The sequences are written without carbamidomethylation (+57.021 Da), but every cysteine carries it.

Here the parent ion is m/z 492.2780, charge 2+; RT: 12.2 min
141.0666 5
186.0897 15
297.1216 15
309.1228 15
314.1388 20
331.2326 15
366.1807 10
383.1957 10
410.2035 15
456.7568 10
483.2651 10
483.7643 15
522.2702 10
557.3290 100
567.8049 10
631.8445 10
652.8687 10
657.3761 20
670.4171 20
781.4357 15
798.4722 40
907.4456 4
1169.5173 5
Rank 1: ANQLPEAIK, firm
Mods: none | Formula: C43H74N12O14 | Precursor error: -3.3 ppm | Matched intensity: 68% | Bond coverage: 5 of 8 | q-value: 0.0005 | Measured neutral mass: 982.541 Da | Order not shown by the fragments: P5-E6, A7-K9
Assigned peaks:
y3	331.2326
y5	557.3290
y6	670.4171
y7	798.4722
y8²⁺	456.7568
b2	186.0897
y7-NH3	781.4357
b3-NH3	297.1216
b4-NH3	410.2035
prec-H2O²⁺	483.2651
prec-NH3²⁺	483.7643

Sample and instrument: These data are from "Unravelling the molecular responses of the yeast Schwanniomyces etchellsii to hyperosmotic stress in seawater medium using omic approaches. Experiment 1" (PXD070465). Sample details: organism: Schwanniomyces etchellsii; strain: CECT 11406; material: yeast cells. Enzyme used for proteolysis: trypsin. The instrument was TripleTOF 6600+.